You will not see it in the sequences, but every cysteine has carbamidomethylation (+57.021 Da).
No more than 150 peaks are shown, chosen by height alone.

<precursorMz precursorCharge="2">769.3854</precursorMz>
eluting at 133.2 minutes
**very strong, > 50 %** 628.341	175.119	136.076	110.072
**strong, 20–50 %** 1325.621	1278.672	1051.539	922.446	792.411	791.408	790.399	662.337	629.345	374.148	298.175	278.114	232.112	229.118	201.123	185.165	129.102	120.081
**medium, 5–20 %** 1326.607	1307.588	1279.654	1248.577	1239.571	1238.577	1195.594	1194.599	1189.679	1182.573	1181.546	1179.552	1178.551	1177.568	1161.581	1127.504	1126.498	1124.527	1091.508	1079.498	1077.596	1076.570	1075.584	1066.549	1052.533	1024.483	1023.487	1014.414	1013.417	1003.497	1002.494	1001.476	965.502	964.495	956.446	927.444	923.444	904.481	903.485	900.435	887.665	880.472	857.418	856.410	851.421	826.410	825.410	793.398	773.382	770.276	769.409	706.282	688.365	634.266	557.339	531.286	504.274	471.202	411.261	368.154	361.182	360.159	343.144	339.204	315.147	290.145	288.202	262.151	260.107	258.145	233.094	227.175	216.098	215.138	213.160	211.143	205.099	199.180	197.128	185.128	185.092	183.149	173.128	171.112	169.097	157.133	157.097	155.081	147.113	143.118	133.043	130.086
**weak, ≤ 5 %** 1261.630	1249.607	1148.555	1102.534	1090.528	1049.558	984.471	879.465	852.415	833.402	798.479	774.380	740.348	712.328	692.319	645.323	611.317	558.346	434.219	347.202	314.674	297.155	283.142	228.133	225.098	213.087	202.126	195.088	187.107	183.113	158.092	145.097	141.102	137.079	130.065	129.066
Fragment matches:
175.12 y1 +R
290.15 y2 +D
688.37 y6
851.42 y7 +Y
964.50 y8 +L
1051.54 y9 +S
1278.67 y11 +NL
260.11 b2 +CV
374.15 b3 +N
158.09 y1-NH3
833.40 y7-H2O
1261.63 y11-NH3
1002.49 b9-H2O
133.04 a1
232.11 a2
136.08 immonium Y
137.08 immonium Y+i
965.50 y8+i
1003.50 b9-H2O+i
1052.53 y9+i
Match: CVNLSLYGIVEDR, very high, 98%
PTMs: only the fixed ones
Chemical formula: C66H108N18O22S
Calculated mass: 1536.7606 Da
Intensity explained: 20%
Cleavages seen: 8 of 12
Precursor neutral mass: 1536.756 Da
Stretches of unproven order: C1-V2, G8-E11

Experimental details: The sample analysed here came from Mus musculus. Experimental condition: material: whole brain lysate immunoprecipitate; treatment: anti-Gαo IP, GDP; dose: 100 µM nucleotide; extract: gel plug in-gel tryptic digest. Protease for the digest: trypsin. MS/MS on Q Exactive Plus, fragmentation by HCD.